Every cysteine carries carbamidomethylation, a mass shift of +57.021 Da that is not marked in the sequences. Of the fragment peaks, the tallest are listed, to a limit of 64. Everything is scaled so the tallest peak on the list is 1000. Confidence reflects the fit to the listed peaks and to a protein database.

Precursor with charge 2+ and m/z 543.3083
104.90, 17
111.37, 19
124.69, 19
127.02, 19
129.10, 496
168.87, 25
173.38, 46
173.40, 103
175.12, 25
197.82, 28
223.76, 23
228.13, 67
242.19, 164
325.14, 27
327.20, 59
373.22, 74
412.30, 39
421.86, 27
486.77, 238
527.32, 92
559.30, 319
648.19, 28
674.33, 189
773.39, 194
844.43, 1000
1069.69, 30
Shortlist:
  LKAVDWPTR, probability 99%
Calculated monoisotopic mass: 1084.6029 Da
Cleavages seen: 7 of 8
Assigned peaks: 175.12 = y_1; 242.19 = b_2; 373.22 = y_3; 486.77 = y_8^2; 527.32 = b_5; 559.30 = y_4; 674.33 = y_5; 773.39 = y_6; 844.43 = y_7

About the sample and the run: Organism of origin: Ferrimicrobium acidiphilum DSM 19497. Conditions of this sample: run type: fraction series; strain: DSM 19497; material: cells; fraction: basic reverse phase fraction 10. Proteins were digested with trypsin. Spectra were recorded on Orbitrap Fusion using HCD fragmentation.